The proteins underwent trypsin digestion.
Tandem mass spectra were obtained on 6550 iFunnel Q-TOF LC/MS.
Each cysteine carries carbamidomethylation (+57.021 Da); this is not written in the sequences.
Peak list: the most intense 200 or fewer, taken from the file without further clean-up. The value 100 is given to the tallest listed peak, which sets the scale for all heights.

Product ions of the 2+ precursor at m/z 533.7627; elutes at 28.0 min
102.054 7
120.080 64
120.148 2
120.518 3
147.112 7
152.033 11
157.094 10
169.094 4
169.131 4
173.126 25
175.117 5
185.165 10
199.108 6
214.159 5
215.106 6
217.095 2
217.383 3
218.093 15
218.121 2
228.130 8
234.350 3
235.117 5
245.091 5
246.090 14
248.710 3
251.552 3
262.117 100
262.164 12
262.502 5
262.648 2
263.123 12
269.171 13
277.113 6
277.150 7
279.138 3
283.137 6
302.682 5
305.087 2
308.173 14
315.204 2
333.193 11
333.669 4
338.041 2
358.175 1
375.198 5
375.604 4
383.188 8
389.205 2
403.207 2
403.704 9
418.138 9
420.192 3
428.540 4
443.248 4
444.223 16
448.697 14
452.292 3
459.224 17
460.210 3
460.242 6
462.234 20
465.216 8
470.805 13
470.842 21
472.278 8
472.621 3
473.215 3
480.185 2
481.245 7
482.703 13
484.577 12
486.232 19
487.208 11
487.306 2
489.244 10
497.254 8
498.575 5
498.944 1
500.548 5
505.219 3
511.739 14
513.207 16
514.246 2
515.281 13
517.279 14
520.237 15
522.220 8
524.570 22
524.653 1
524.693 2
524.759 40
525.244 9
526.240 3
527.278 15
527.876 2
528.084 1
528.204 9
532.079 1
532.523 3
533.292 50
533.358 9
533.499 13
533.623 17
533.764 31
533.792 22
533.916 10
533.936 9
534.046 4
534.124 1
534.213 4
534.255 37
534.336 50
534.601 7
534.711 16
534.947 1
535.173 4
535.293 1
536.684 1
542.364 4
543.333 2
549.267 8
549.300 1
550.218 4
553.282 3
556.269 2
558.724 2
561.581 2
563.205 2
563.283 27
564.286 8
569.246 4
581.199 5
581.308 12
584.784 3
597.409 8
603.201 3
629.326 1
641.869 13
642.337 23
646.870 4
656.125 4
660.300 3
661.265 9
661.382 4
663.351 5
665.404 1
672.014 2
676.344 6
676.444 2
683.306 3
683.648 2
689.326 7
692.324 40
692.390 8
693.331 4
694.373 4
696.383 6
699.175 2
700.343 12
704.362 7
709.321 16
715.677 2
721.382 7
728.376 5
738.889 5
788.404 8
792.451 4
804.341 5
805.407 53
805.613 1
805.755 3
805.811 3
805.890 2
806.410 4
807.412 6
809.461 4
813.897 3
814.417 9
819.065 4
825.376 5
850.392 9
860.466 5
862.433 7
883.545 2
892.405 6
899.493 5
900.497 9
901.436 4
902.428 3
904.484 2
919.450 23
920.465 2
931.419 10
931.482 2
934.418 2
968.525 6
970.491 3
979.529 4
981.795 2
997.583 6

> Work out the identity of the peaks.
y1: 147.11
y2: 333.19
y3: 462.23
y4: 563.28
y5: 692.32
y6: 805.41
y6++: 403.21
y7: 919.45
b2: 262.12
b3: 375.20
y3-H2O: 444.22
y7-H2O: 901.44
y7-NH3: 902.43
b2-NH3: 245.09
b3-NH3: 358.18
b4-H2O: 486.23
parent-H2O++: 524.76
parent-NH3++: 525.24
parent++: 533.76
immonium E: 102.05
immonium F: 120.08
y4 isotope: 564.29
y5 isotope: 693.33

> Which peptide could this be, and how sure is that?
FNLETEWK, probability 99%

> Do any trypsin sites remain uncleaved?
No missed cleavages.

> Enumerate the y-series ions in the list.
y1, y2, y3, y4, y5, y6 and y7.

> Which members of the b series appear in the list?
b2 and b3.

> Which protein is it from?
Dynamin-like GTPase OPA1, mitochondrial (OPA1, O60313), residues 572 to 579.